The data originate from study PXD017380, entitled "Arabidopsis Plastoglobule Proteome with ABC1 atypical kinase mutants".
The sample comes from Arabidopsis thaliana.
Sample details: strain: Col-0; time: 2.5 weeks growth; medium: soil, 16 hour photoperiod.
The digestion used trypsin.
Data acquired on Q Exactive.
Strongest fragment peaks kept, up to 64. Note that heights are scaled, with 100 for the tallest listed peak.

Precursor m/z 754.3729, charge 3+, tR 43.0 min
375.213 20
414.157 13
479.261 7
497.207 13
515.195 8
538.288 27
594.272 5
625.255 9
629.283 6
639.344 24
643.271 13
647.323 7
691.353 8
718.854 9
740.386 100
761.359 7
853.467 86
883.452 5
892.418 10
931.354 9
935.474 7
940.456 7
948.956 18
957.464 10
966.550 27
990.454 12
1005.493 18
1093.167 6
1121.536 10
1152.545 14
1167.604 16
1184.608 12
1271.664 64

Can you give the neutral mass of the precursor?
It comes to 2260.097 Da, via (m/z − 1.00728) × 3.

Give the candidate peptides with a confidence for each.
* FSLPSDNTQSW(+31.99)LLTTYLDK (very likely)

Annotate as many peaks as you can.
740.386 y6, 853.467 y7, 1271.664 y10, 966.550 y8, 538.288 y4, 639.344 y5, 948.956 y16-NH3++, 1005.493 y17-NH3++, 1167.604 y9-NH3, 643.271 internal PSDNTQ, 990.454 b9, 1184.608 y9, 957.464 y16++, 691.353 y11-H2O++, 761.359 b7, 629.283 b6-H2O

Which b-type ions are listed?
b7 and b9.

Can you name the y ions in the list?
y4, y5, y6, y7, y8, y9, y10 and y16.